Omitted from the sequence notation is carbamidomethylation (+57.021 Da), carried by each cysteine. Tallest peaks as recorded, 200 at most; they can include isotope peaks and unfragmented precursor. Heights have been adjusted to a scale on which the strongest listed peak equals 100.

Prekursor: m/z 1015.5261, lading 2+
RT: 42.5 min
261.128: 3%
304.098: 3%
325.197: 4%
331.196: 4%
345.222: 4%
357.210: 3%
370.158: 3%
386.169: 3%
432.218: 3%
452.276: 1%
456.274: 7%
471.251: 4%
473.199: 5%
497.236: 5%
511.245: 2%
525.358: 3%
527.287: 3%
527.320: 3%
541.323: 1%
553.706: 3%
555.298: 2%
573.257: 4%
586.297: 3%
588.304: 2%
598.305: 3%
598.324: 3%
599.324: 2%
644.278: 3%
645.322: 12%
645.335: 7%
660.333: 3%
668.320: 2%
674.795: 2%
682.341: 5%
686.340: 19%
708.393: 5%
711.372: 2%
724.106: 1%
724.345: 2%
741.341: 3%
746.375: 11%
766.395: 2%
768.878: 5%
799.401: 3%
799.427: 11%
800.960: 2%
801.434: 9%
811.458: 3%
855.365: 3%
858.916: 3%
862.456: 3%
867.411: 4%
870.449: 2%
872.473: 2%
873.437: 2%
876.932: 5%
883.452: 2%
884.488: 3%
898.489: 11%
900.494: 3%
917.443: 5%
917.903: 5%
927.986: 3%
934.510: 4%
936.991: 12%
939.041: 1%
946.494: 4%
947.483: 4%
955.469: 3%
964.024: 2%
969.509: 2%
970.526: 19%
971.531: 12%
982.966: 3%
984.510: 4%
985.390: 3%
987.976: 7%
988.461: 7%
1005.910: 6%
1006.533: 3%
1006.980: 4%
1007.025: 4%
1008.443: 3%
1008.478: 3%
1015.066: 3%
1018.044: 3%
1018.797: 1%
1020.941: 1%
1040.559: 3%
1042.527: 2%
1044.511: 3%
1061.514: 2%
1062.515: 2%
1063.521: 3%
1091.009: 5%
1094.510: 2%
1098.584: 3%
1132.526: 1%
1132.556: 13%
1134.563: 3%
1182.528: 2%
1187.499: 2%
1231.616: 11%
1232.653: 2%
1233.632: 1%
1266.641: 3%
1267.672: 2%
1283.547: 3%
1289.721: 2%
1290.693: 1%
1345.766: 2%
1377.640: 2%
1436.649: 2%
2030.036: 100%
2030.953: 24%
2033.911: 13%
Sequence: ASPSETILVADSLTGQDAVR
Estimated confidence: confident
Calculated monoisotopic mass: 2029.0328 Da; Explained intensity: 37%; Bond coverage: 10 of 19; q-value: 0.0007; From protein: Signal recognition particle protein (srp, A0A0H3CCF4); Protein positions: 213-232; Precursor neutral mass: 2029.038 Da; Peptide ends: one end was not made by the enzyme
Annotation: 345.222 y3 +AVR, 588.304 y5 +QD, 645.335 y6 +G, 746.375 y7 +T, 946.494 y9 +SL, 1061.514 y10 +D, 1132.556 y11 +A, 1231.616 y12 +V, 573.257 b6, 686.340 b7 +I, 799.427 b8 +L, 898.489 b9 +V, 969.509 b10 +A, 1044.511 y10-NH3, 927.986 y18-NH3²⁺, 668.320 b7-H2O, 1266.641 b13-H2O, 1006.533 precursor-H2O²⁺, 2030.036 precursor, 1062.515 y10 iso1

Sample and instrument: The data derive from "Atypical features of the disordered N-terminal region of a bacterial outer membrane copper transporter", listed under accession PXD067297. The sample was obtained from Caulobacter vibrioides NA1000. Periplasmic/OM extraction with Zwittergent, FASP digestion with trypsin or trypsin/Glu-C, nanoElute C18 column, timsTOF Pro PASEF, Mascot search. Protease: trypsin. The instrument in this experiment was timsTOF Pro.